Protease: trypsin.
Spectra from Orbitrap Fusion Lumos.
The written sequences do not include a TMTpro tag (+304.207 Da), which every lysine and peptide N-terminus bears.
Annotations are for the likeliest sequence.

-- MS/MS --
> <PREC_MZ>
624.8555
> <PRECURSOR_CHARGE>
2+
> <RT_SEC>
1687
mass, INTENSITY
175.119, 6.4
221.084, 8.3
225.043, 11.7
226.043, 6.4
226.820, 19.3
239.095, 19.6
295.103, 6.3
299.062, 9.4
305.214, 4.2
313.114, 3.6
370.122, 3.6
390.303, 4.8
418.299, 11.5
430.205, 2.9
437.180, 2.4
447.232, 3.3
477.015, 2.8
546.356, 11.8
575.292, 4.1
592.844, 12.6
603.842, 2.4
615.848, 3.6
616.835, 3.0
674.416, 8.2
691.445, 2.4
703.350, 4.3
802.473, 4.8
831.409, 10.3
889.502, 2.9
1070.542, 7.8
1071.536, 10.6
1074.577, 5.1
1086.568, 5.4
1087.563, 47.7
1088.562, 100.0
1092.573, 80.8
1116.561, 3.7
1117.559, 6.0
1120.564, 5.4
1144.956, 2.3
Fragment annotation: y1 +R = 175.119, y4 +SQG = 447.232, y5 +Q = 575.292, y6 +Q = 703.350, y7 +Q = 831.409, b1 +L = 418.299, b2 +Q = 546.356, b3 +Q = 674.416, b4 +Q = 802.473, b5 +S = 889.502, b7 +QG = 1074.577, y4-NH3 = 430.205, a1 = 390.303, p-H2O^2 = 615.848, whole tag = 305.214
ID: LQQQSQGR
How sure: high, 90%
Elemental formula: C45[13C]7H90N16[15N]2O17; Explained intensity: 19%; Bonds covered: 6 of 7; Measured neutral mass: 1247.696 Da; Residues whose order the peaks leave open: Q6-G7